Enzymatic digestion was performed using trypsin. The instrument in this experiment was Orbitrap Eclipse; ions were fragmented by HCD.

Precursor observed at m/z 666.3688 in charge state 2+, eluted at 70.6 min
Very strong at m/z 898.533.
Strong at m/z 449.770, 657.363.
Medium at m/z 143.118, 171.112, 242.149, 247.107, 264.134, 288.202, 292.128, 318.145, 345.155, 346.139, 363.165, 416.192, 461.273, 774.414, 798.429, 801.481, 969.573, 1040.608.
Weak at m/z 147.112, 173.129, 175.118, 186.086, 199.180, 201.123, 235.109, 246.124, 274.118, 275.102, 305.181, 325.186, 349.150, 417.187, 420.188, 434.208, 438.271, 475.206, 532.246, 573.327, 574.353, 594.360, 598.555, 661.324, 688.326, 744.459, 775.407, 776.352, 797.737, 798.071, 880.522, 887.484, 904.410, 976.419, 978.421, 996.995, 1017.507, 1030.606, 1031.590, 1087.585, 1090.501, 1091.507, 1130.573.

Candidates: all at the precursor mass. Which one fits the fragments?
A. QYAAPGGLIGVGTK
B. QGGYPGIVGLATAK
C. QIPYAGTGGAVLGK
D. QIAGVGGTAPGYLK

Option A. b and y ions matched: 12 for A, 2 for B, 2 for C and 2 for D.

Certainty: 0.99
Labelled peaks:
143.118  GL-CO internal
147.112  y1
171.112  GL internal
235.109  YA internal
264.134  a2
274.118  b2-H2O
275.102  b2-NH3
292.128  b2
305.181  y3
325.186  PGGL internal
345.155  b3-H2O
346.139  b3-NH3
363.165  b3
416.192  b4-H2O
438.271  PGGLI internal
449.770  y10 2+
461.273  y5
574.353  y6
657.363  parent-H2O 2+
744.459  y8
801.481  y9
880.522  y10-H2O
898.533  y10
969.573  y11
1040.608  y12